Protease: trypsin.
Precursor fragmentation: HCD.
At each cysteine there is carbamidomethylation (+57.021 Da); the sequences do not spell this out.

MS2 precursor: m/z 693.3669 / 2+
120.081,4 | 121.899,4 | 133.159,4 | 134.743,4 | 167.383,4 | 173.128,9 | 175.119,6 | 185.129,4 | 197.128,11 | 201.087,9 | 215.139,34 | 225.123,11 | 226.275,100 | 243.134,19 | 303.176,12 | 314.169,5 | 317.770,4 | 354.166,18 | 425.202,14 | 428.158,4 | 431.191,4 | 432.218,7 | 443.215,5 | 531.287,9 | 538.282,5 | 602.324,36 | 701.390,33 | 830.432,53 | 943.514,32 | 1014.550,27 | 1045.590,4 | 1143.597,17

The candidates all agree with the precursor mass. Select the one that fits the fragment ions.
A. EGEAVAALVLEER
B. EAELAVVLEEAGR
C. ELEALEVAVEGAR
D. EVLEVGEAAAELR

Answer: C (ELEALEVAVEGAR).

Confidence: firm, 99%
Fragment ions: y8 830.432; y6 602.324; a2 215.139; y7 701.390; y9 943.514; y10 1014.550; b2 243.134; b3-H2O 354.166; y11 1143.597; b4-H2O 425.202; y3 303.176; b2-H2O 225.123; internal-EA 201.087; y5 531.287; y4 432.218; y1 175.119; internal-LEA 314.169; b4 443.215; b5-H2O 538.282; internal-AL 185.129